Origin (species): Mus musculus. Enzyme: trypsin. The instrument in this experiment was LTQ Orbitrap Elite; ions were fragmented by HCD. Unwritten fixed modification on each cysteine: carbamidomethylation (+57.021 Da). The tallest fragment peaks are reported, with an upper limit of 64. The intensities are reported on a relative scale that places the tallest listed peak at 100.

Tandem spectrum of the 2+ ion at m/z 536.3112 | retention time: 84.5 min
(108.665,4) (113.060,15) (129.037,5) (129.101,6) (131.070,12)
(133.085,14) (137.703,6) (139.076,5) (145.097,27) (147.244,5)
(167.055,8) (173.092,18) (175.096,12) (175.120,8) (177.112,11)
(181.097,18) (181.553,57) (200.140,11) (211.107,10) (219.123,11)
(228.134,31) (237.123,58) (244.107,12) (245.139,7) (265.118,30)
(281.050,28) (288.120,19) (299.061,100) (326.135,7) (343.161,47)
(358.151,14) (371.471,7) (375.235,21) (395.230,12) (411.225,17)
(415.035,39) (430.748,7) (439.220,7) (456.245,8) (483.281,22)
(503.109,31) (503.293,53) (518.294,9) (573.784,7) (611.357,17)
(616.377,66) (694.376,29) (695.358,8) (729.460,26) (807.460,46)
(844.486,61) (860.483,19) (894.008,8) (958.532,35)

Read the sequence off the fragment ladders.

The uncharged mass of the precursor at m/z 536.3112 (2+) is 1070.608 Da.

Here is the y series, read from the C-terminus and starting from water plus a proton (19.018):
y1 175.120: +156.102 = R
y3 375.235: +200.115 = a gap that may be L/I + S, or T + V (this step gives no order)
y4 503.293: +128.058 = Q
y5 616.377: +113.084 = L/I
y6 729.460: +113.083 = L/I
y7 844.486: +115.026 = D
y8 958.532: +114.046 = N
From the last y ion up to MH+: 113.08 = L/I

b ladder as read from the N-terminus, with a proton (1.007) as the base:
b2 228.134: +227.127 = a gap that may be A + R, or L/I + N, or Q + V (this step gives no order)
b3 343.161: +115.027 = D
b4 456.245: +113.084 = L/I

Putting the steps together: LNDLLQ[200.115]R. This is not a full sequence. L stands for leucine or isoleucine, which have the same mass.

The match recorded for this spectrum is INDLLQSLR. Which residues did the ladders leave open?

200.115 Da is SL, whose residues add up to 200.116.
Whole peptide: calculated 1070.608 Da, measured 1070.608.

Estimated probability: 99%
Fragment annotation: 175.120: y1+ | 200.140: a2+ | 211.107: b2-NH3+ | 228.134: b2+ | 326.135: b3-NH3+ | 343.161: b3+ | 375.235: y3+ | 439.220: b4-NH3+ | 456.245: b4+ | 503.293: y4+ | 616.377: y5+ | 729.460: y6+ | 844.486: y7+ | 958.532: y8+